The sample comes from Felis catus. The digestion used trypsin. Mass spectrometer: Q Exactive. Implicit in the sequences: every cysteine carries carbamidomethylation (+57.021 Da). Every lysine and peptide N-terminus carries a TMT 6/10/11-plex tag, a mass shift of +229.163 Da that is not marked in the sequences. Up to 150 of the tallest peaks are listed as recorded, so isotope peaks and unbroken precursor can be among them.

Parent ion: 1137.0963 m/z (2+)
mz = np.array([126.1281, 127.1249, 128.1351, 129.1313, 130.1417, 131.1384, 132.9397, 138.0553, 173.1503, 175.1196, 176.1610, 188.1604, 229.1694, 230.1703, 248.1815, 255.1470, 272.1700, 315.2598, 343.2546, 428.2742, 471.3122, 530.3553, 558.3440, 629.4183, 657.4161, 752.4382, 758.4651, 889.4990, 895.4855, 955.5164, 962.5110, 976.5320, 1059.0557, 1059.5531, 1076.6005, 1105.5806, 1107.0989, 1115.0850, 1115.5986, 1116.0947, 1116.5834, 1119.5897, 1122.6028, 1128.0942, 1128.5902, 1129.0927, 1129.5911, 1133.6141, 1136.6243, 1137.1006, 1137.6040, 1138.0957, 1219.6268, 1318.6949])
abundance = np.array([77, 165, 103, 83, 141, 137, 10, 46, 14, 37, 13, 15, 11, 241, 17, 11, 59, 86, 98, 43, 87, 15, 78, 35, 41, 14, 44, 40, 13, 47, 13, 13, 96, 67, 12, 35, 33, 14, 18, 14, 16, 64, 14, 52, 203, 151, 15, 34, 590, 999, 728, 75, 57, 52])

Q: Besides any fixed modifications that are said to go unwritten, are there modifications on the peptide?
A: Modifications to report: none.

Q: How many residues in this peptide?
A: Number of residues: 18.

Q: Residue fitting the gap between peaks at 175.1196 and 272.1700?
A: The residue mass of proline (P) is 97.0528, which matches the gap of 97.0504.

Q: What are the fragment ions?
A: 1137.1006 is precursor 2+; 1137.6040 is precursor 2+ M+1; 230.1703 is whole tag; 1128.5902 is precursor-NH3 2+; 127.1249 is reporter; 1129.0927 is precursor-NH3 2+ M+1; 130.1417 is reporter; 131.1384 is reporter; 128.1351 is reporter; 343.2546 is b1; 471.3122 is b2; 315.2598 is a1; 129.1313 is reporter; 558.3440 is b3; 126.1281 is reporter; 1138.0957 is precursor 2+ M+2; 272.1700 is y2; 1219.6268 is b9; 1318.6949 is b10; 1128.0942 is precursor-H2O 2+; 955.5164 is y8; 758.4651 is b5; 428.2742 is y3; 657.4161 is b4; 889.4990 is b6; 175.1196 is y1; 629.4183 is a4; 1105.5806 is b8; 530.3553 is a3; 1129.5911 is precursor-NH3 2+ M+2; 976.5320 is b7; 255.1470 is y2-NH3

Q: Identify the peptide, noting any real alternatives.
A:
1. IQSVTMSENVPAMVERPR | 90%

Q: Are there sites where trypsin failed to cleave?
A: Zero missed sites.